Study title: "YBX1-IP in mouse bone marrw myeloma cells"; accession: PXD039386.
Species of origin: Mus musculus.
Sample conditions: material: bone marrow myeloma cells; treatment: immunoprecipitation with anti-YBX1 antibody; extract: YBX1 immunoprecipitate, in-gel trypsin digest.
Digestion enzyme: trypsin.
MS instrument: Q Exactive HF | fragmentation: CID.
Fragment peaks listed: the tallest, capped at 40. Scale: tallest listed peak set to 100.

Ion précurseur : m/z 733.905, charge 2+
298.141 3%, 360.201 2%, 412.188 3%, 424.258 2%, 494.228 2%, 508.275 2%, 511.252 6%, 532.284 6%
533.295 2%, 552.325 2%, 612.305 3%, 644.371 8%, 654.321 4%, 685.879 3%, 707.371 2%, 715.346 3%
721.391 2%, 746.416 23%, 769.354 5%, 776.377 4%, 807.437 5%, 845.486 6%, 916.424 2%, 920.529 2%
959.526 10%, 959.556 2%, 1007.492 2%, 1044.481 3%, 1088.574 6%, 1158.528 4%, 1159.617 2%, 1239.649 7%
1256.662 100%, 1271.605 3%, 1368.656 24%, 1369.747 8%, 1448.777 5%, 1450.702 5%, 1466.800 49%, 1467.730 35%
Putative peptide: PLPAENVTITAGQR [99%]
Modifications: none
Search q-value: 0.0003
Precursor neutral mass: 1465.795 Da
Termini: one end was not made by the enzyme
Stretches of unproven order: T8-I9, T10-A11, G12-R14
Assigned peaks: {"298.141": "internal PAE", "360.201": "y3", "508.275": "b5", "511.252": "internal PAENV", "532.284": "y5", "721.391": "b7", "746.416": "y7", "845.486": "y8", "959.526": "y9", "1088.574": "y10", "1159.617": "y11", "1239.649": "y12-17", "1256.662": "y12", "1369.747": "y13", "1466.800": "precursor"}